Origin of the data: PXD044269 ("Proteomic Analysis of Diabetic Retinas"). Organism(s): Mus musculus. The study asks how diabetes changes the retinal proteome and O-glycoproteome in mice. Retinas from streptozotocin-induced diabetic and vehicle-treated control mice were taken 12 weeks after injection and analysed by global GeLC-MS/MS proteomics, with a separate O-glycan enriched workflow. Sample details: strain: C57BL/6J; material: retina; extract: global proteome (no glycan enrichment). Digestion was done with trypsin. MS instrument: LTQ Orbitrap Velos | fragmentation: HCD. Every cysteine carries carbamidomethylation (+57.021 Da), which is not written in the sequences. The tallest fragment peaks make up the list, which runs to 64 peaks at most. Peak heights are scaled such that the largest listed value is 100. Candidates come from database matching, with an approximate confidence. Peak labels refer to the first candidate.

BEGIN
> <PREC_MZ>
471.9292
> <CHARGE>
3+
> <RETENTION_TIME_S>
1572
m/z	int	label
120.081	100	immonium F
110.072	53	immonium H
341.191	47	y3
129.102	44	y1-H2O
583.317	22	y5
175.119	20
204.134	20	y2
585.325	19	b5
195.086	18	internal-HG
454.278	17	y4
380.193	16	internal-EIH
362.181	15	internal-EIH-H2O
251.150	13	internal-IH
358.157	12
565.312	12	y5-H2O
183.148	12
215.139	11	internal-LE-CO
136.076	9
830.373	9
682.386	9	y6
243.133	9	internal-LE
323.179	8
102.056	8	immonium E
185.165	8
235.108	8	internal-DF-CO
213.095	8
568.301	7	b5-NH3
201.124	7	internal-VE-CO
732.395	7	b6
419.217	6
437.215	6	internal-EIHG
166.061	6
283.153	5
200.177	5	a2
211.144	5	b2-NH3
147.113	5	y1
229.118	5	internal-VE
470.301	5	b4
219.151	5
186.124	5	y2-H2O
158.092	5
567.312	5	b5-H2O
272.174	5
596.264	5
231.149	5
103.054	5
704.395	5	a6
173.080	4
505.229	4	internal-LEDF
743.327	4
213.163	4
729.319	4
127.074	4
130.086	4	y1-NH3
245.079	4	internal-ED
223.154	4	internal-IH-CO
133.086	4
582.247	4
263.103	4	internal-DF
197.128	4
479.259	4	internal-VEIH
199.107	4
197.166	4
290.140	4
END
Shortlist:
  KVLEDFVEIHGK (0.99)
Theoretical neutral mass: 1412.7664 Da
Bonds covered: 8 of 11
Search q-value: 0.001
Measured neutral mass: 1412.766 Da
Order not fixed by the main ion series: K1-E4